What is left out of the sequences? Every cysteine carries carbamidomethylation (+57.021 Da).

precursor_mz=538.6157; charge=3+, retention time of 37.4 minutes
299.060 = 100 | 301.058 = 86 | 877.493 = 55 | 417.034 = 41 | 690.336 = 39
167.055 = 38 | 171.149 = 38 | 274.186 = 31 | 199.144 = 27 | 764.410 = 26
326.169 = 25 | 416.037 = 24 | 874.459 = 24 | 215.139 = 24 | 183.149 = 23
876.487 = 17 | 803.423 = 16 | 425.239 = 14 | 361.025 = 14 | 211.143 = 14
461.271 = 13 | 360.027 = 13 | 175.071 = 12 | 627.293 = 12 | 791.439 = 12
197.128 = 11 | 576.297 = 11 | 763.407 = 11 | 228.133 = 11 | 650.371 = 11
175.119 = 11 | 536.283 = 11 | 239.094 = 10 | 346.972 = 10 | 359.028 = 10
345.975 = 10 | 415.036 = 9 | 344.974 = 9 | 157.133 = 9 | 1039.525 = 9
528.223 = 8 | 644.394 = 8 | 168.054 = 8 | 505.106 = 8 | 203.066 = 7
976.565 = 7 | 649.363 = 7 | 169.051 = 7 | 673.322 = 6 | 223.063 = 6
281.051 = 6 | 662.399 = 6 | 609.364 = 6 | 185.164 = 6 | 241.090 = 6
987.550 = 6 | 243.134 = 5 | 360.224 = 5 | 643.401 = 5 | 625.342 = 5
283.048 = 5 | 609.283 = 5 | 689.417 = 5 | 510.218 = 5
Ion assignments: 360.224 y4; 461.271 y5; 576.297 y6; 690.336 y7; 803.423 y8; 874.459 y9; 987.550 y10; 203.066 b2; 528.223 b5; 627.293 b6; 673.322 y7-NH3; 649.363 y13-NH3^2; 510.218 b5-H2O; 609.283 b6-H2O; 175.071 a2
Proposed peptide: DSPLDVIAINDTGGVK, probability 0.99
Modifications: none; Elemental formula: C69H116N18O26; Precursor mass error: -3.4 ppm; Share of listed intensity explained: 17%; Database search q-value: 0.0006

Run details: The biological material was derived from Nicotiana benthamiana. The sample: material: leaf; treatment: biotin labelling; time: 2 h; extract: streptavidin enrichment of biotinylated proteins. Protein cleavage by trypsin. Setup: Q Exactive, HCD.